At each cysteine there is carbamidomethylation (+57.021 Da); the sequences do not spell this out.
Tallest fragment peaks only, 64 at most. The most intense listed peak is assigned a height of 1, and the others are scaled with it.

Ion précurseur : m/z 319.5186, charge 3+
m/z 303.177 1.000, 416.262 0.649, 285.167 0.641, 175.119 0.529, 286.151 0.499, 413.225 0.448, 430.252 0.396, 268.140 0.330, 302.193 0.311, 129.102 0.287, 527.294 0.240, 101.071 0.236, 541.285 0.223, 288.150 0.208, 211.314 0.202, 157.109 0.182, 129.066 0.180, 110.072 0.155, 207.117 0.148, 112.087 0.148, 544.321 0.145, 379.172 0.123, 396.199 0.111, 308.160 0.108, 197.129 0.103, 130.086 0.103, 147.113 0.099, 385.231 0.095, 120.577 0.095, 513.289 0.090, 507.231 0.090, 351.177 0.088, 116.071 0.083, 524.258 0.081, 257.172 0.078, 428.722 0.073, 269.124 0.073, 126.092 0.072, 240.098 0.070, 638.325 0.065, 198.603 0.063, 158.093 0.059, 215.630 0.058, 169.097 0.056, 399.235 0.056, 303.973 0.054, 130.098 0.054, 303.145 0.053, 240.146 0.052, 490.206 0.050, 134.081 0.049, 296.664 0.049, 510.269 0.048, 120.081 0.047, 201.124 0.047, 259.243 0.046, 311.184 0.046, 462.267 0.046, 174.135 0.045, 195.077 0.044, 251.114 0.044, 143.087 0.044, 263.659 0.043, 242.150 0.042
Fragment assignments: y1 (175.12), y2 (303.18), y3 (416.26), y4 (544.32), b2 (285.17), b2(2+) (143.09), b3 (413.23), b3(2+) (207.12), b4 (541.29), y1-H2O (157.11), y1-NH3 (158.09), y2-NH3 (286.15), y3-NH3 (399.24), y4-NH3 (527.29), b2-NH3 (268.14), b2-H2O(2+) (134.08), b3-NH3 (396.20), b3-NH3(2+) (198.60), b4-NH3 (524.26), a2 (257.17), a3 (385.23), a4 (513.29), internal QL (242.15), Q immonium (101.07), R-NH3 immonium (112.09)
Peptide matches: {"RQQQLQR": "99%"}
Mods: none | Calculated monoisotopic mass: 955.5312 Da | Precursor mass error: +2.9 ppm | Matched intensity: 62% | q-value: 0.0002 | Protein match: Intracellular hyaluronan-binding protein 4 (Habp4, Q9JKS5) | Protein's organism: Mus musculus | Order not fixed by the main ion series: R1-Q2

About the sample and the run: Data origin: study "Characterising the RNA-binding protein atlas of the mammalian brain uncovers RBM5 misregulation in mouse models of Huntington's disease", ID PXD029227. Taxonomy: Mus musculus. Sample conditions: material: brain hemisphere dissociated cells; genotype: wild type (R6/2 littermate); treatment: UV cross-linked (254 nm); extract: oligo(dT) pull-down of RNA-bound peptides; method: Q Exactive HF, C18 nanoLC, DDA. Digestion of the proteins employed trypsin. Fragmented using HCD.